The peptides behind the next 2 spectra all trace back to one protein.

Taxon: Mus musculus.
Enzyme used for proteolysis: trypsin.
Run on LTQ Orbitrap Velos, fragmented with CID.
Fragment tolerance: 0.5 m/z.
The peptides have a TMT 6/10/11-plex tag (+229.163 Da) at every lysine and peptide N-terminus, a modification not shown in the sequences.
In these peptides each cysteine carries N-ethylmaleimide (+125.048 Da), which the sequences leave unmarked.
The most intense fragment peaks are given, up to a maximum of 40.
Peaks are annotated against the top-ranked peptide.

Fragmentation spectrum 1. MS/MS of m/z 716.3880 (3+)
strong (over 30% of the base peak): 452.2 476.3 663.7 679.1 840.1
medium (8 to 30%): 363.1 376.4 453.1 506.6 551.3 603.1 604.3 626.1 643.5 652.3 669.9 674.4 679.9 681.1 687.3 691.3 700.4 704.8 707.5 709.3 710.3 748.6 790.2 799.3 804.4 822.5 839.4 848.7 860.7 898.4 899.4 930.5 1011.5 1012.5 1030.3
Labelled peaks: y3 +YNR at 452.2, y4 +V at 551.3, y5 +T at 652.3, y6 +G at 709.3, y7 +I at 822.5, y8^2+ +E at 476.3, b5 at 898.4, b6 +L at 1011.5, b9^2+ +GQE at 663.7, b11^2+ +IG at 748.6, b13^2+ +TV at 848.7, y6-H2O at 691.3, y7-H2O at 804.4, b13-H2O^2+ at 839.4, b4 or b12^2+ at 799.3, y3 13C at 453.1, y6 13C at 710.3, b5 13C at 899.4, b6 13C at 1012.5
Top candidate: LLDCVLGQEIGTVYNR
Posterior probability: 0.99

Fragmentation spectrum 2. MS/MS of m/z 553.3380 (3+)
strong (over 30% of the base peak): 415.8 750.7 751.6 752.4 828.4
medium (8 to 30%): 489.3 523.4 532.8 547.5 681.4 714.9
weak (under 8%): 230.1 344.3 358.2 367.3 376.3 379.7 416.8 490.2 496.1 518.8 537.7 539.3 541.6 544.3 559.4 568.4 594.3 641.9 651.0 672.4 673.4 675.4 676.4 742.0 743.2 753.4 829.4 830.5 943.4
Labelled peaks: y1 +K at 376.3, y2 +F at 523.4, y3 +A at 594.3, y4 +S at 681.4, y5 +F at 828.4, y6 +D at 943.4, b3^2+ +KQD at 415.8, b4^2+ +F at 489.3, b5^2+ +S at 532.8, b6^2+ +A at 568.4, b7^2+ +F at 641.9, a1 at 559.4, precursor-H2O^3+ at 547.5, y5 13C at 829.4
Top candidate: KQDFSAFK
Posterior probability: 0.99

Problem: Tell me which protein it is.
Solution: Metal transporter CNNM2 (Cnnm2, Q3TWN3).

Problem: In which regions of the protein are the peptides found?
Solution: LLDCVLGQEIGTVYNR (396-411), KQDFSAFK (603-610).

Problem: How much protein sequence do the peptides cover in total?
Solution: The sequence coverage is 24 of 875 residues, equal to 3%.